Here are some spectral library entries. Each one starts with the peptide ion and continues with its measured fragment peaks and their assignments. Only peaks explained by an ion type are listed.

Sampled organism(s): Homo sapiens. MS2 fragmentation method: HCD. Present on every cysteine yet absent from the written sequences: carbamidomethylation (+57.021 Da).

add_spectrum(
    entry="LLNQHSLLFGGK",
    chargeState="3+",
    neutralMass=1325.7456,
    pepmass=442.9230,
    peak_list=[(110.072,28,"H immonium"),(115.051,5,"internal GG"),(120.081,15,"F immonium"),(129.102,34,"y(1)-H2O"),(130.086,15,"y(1)-NH3"),(147.113,17,"y(1)"),(173.129,7,"internal SL-CO"),(183.113,5,"internal SL-H2O"),(186.124,10,"y(2)-H2O"),(199.181,100,"a(2)"),(201.123,4,"internal SL"),(204.134,22,"y(2)"),(225.098,9,"internal HS"),(227.175,14,"b(2)"),(228.135,9,"internal LN"),(243.109,13,"internal NQ"),(261.156,56,"y(3)"),(338.181,5,"b(6)-H2O²⁺"),(380.167,5,"internal NQH"),(408.224,51,"y(4)"),(420.740,6,"y(8)-H2O²⁺"),(429.746,12,"y(8)²⁺"),(451.268,6,"b(4)-H2O"),(467.198,5,"internal NQHS"),(484.769,6,"y(9)-H2O²⁺"),(485.265,7,"y(9)-NH3²⁺"),(493.252,4,"internal LNQH"),(521.310,24,"y(5)"),(598.334,6,"y(11)-H2O²⁺"),(607.338,7,"y(11)²⁺"),(634.393,17,"y(6)"),(675.358,4,"b(6)-H2O"),(676.344,5,"b(6)-NH3"),(693.369,7,"b(6)"),(721.425,55,"y(7)"),(806.453,4,"b(7)"),(840.471,8,"y(8)-H2O"),(858.484,33,"y(8)"),(969.513,5,"y(9)-NH3")]
)
Confidence: 0.99

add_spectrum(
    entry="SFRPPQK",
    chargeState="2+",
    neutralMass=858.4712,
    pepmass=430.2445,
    peak_list=[(112.088,6,"R-NH3 immonium"),(120.082,13,"F immonium"),(129.103,43,"y(1)-H2O"),(130.087,31,"y(1)-NH3"),(147.114,27,"y(1)"),(195.114,5,"internal PP"),(207.114,100,"a(2)"),(226.119,5,"internal PQ"),(235.109,14,"b(2)"),(244.636,7,"b(4)²⁺"),(254.163,3,"internal RP"),(257.162,3,"y(2)-H2O"),(258.145,7,"y(2)-NH3"),(293.162,5,"b(5)²⁺"),(304.178,4,"internal FR"),(323.173,9,"internal PPQ"),(355.199,3,"y(3)-NH3"),(357.193,3,"b(6)²⁺"),(363.215,9,"a(3)"),(372.227,7,"y(3)"),(373.196,3,"b(3)-H2O"),(391.211,80,"b(3)"),(421.733,5,"precursor-NH3²⁺"),(452.252,7,"y(4)-NH3"),(469.279,24,"y(4)"),(479.275,15,"internal RPPQ"),(488.264,16,"b(4)"),(608.355,20,"y(5)-NH3"),(625.381,35,"y(5)"),(685.381,43,"a(6)"),(713.376,52,"b(6)"),(755.423,4,"y(6)-NH3"),(772.448,5,"y(6)")]
)
Confidence: 0.99

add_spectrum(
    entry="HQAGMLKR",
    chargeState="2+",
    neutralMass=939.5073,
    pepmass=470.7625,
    peak_list=[(110.072,84,"H immonium"),(158.093,4,"y(1)-NH3"),(175.119,40,"y(1)"),(248.116,8,"b(2)-H2O"),(249.099,26,"b(2)-NH3"),(266.125,35,"b(2)"),(319.152,7,"b(3)-H2O"),(337.163,2,"b(3)"),(393.720,10,"y(7)-NH3²⁺"),(416.299,3,"y(3)"),(462.251,6,"precursor-NH3²⁺"),(604.364,20,"y(5)"),(638.312,5,"b(6)"),(658.366,4,"y(6)-NH3"),(675.398,100,"y(6)"),(786.431,10,"y(7)-NH3"),(803.457,70,"y(7)")]
)
Confidence: 0.99